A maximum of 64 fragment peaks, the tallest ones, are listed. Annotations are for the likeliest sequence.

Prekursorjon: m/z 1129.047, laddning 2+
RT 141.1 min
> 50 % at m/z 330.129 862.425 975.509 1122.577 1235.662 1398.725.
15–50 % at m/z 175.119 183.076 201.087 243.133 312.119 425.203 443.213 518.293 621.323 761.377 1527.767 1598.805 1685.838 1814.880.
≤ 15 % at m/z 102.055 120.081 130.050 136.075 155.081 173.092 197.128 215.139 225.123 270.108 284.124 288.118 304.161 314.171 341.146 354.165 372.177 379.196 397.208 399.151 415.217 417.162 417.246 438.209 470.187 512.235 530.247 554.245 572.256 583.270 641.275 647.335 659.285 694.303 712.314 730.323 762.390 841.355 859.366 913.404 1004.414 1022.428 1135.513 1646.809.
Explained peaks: y1 +R at 175.12; y2 +E at 304.16; y3 +L at 417.25; y4 +T at 518.29; y5 +E at 647.34; y6 +N at 761.38; y7 +T at 862.43; y8 +I at 975.51; y9 +F at 1122.58; y10 +L at 1235.66; y11 +Y at 1398.73; y12 +E at 1527.77; y13 +A at 1598.81; y14 +S at 1685.84; y15 +E at 1814.88; b2 +EA at 201.09; b3 +E at 330.13; b4 +L at 443.21; b5 +E at 572.26; b6 +S at 659.29; b7 +A at 730.32; b8 +E at 859.37; b9 +Y at 1022.43; b10 +L at 1135.51; b2-H2O at 183.08; b3-H2O at 312.12; b4-H2O at 425.20; b5-H2O at 554.25; b6-H2O at 641.28; b7-H2O at 712.31; b8-H2O at 841.36; b9-H2O at 1004.41; a1 at 102.06; a2 at 173.09; a4 at 415.22; IT-H2O internal at 197.13; IT internal at 215.14; EL-H2O internal at 225.12; EL internal at 243.13; ESA-H2O internal at 270.11; ESA internal at 288.12; AEL internal at 314.17; ELE-H2O internal at 354.17; ELE internal at 372.18; ESAE internal at 417.16; imm F at 120.08; imm Y at 136.08
Best hit: EAELESAEYLFITNETLER [99%]
Elemental formula: C99H153N23O37 | Calculated monoisotopic mass: 2256.0798 Da | Explained intensity: 88% | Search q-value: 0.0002 | Protein: AAEL000350-PA (AaeL_AAEL000350, Q17PF5) | Position in protein: 33-51 | Order not fixed by the main ion series: E1-A2

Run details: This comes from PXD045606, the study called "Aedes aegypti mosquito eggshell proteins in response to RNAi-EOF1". The sample material stems from Aedes aegypti aegypti. Sample conditions: material: eggshell from mature ovarian follicles; extract: 6 M guanidine hydrochloride extraction, gel band; time: 4 days after blood meal. Cleavage enzyme: trypsin. The measurements were made on Q Exactive Plus.